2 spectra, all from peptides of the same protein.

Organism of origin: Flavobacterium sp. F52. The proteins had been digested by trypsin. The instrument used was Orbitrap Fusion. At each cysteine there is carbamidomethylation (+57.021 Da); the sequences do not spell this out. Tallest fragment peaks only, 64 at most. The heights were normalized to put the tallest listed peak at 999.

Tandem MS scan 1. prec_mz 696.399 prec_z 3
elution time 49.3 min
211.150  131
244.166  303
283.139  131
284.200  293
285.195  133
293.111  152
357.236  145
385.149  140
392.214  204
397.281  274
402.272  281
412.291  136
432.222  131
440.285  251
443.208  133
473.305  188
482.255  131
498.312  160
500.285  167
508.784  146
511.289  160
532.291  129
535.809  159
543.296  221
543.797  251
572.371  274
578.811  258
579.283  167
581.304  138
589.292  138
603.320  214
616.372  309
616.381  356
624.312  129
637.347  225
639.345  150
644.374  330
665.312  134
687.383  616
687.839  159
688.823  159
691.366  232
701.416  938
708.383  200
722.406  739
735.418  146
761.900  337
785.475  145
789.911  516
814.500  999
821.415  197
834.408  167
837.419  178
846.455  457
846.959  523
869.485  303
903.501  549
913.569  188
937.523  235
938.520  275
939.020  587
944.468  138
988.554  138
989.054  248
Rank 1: IVAGVGFPQFSAVLEVAAAIK - secure
Labelled peaks: y4 402.272, a5 412.291, b5 440.285, y5 473.305, y6 572.371, a7 616.381, b7 644.374, y7 701.416, y14 2+ 722.406, y8 814.500, b9 869.485, y9 913.569

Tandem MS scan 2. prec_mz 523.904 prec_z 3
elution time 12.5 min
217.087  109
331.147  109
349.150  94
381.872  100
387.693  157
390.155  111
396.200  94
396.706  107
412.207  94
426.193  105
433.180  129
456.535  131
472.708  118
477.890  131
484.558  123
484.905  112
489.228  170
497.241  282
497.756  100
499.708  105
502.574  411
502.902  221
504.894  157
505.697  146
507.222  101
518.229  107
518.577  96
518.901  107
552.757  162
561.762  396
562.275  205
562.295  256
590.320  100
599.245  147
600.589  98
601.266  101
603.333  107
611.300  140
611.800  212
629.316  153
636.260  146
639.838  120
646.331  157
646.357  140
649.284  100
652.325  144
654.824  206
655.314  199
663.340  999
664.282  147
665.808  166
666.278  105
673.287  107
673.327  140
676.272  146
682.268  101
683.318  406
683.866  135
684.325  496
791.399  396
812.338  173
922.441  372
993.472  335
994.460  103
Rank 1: GM[Oxidation]GSVEAMQTGSKDR - secure
Labelled peaks: y7-NH3 2+ 387.693, y7 2+ 396.200, y9 2+ 497.241, p-CH4SO 3+ 502.574, y14 3+ 504.894, p-NH3 3+ 518.229, y10-H2O 2+ 552.757, y10 2+ 561.762, y5 562.295, y11 2+ 611.300, y12 2+ 654.824, y6 663.340, y13 2+ 683.318, y7 791.399, y8 922.441, y9 993.472

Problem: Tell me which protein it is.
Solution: Inosine-5'-monophosphate dehydrogenase (guaB, A0A444VY22, Flavobacterium anhuiense).

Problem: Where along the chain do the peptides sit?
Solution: IVAGVGFPQFSAVLEVAAAIK (312-332), GMGSVEAMQTGSKDR (390-404).

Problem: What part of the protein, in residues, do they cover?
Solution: Covered residues: 36/490 (7%).